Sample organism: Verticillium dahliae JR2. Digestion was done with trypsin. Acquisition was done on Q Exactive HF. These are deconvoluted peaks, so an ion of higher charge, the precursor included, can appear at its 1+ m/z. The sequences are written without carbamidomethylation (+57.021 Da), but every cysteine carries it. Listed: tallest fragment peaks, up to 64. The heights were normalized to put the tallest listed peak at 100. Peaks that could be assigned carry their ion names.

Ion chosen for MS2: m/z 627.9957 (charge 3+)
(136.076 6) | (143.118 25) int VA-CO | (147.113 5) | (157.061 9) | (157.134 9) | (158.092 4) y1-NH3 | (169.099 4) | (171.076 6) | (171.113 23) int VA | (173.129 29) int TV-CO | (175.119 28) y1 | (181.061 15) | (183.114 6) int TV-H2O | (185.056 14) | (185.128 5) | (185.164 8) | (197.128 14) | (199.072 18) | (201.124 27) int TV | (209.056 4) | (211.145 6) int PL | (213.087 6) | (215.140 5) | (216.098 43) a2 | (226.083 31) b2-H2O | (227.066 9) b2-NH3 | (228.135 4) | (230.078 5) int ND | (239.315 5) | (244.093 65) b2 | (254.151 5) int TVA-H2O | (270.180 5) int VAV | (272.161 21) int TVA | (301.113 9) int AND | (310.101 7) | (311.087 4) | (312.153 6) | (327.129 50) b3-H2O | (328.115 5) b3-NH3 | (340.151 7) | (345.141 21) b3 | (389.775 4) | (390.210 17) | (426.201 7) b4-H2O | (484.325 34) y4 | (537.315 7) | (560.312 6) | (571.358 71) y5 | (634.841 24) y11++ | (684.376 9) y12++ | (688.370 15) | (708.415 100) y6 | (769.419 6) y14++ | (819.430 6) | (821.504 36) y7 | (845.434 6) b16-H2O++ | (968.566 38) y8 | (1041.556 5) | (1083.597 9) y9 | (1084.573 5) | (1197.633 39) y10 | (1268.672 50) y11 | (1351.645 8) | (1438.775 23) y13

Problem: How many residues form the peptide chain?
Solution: It contains 17 residues.

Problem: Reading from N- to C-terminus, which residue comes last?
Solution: The residue is arginine (R).

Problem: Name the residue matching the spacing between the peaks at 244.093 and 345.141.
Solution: The gap amounts to 101.048; the matching residue is threonine (T) at residue mass 101.048.

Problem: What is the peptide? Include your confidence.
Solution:
#1 NETVAVANDFLHSPLVR (99%)

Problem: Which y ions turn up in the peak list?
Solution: y1, y4, y5, y6, y7, y8, y9, y10, y11, y12, y13 and y14.

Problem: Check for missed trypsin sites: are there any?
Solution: Count: 0.

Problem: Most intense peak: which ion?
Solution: m/z 708.415, ion y6, the last 6 residues (HSPLVR), charge 1+.

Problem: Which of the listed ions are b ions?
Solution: b2 and b3.